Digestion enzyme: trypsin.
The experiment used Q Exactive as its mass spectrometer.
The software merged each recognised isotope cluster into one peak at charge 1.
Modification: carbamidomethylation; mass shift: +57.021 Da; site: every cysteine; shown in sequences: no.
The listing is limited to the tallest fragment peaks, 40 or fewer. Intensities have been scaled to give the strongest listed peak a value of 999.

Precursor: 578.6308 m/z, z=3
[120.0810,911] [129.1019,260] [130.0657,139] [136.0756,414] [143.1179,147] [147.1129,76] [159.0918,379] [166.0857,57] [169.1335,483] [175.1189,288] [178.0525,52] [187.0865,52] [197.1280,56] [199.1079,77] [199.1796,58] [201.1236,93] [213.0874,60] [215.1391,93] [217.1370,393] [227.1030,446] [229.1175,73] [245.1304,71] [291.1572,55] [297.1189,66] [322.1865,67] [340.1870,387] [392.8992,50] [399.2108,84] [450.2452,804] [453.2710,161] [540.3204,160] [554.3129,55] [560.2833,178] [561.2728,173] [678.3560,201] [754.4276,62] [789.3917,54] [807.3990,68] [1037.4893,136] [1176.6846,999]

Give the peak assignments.
y1 +R (175.12), y2 +F (322.19), y4 +GA (450.25), y6 +VE (678.36), y7 +E (807.40), y9 +TE (1037.49), b2 +LM (245.13), y5-H2O (561.27), y7-H2O (789.39), a2 (217.14), int(PEI) (340.19), int(PEII) (453.27), immonium F (120.08)

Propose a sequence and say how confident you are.
LMPEIITEEVEGAFR
Match probability: 99%
Competing matches: none in contention

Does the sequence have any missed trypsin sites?
No site was missed.

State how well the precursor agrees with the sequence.
Error 0.0 ppm vs. calculated m/z 578.6308.

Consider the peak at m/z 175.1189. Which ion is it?
The annotation at m/z 175.1189 is y1, which stands for the last residue (R), charge 1+.

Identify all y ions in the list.
y1, y2, y4, y6, y7 and y9.